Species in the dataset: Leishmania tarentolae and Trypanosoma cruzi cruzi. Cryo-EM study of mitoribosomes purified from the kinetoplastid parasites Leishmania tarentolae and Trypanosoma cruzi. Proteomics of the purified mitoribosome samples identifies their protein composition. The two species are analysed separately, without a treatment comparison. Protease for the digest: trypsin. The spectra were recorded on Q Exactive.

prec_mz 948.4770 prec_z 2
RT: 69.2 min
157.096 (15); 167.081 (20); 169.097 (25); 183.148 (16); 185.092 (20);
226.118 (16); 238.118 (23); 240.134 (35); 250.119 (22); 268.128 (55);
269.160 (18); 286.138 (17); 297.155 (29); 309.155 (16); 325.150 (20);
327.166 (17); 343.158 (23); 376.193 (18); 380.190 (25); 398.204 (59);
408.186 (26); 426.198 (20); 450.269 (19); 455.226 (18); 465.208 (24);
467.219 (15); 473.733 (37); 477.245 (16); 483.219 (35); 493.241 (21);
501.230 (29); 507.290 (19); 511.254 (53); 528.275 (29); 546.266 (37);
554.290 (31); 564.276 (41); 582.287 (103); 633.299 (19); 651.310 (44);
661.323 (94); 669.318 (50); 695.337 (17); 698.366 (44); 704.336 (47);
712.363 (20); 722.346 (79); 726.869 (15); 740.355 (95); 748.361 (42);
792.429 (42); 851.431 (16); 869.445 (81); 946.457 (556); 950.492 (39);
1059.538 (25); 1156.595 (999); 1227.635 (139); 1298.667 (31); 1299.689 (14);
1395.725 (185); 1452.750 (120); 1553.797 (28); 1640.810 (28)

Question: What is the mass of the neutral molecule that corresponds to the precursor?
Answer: Result 1894.939 Da; calc: (m/z − 1.00728) × 2.

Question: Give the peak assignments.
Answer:
1156.595 y(12)
946.457 y(10)
1395.725 y(15)
1227.635 y(13)
1452.750 y(16)
740.355 b(9)
661.323 y(7)
869.445 y(19)^2
722.346 b(9)-H2O
268.128 int. PST-H2O
511.254 int. PSTGPA
669.318 b(8)
651.310 b(8)-H2O
698.366 y(15)^2
748.361 y(8)
564.276 y(6)
950.492 b(11)
473.733 y(10)^2
546.266 y(6)-H2O
240.134 int. PAA
483.219 b(6)-H2O
1298.667 y(14)
297.155 int. GPAA
501.230 b(6)
1553.797 y(17)
1640.810 y(18)
169.097 int. PA
1059.538 y(11)
343.158 b(4)
238.118 b(3)-H2O
185.092 int. SP
426.198 b(5)-H2O
712.363 a(9)
325.150 b(4)-H2O
167.081 int. SP-H2O
450.269 int. PAAPI
376.193 y(4)
327.166 int. TGPA
286.138 int. PST
226.118 int. GPA
477.245 y(5)
157.096 int. SP-CO
726.869 y(16)^2

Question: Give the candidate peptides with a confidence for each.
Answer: ASPSTGPAAPIPTSPSTSGGR
Reliability: 0.99
Close rivals: -

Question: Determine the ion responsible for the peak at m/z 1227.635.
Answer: The signal at m/z 1227.635 corresponds to y(13), namely the last 13 residues (APIPTSPSTSGGR), charge 1+.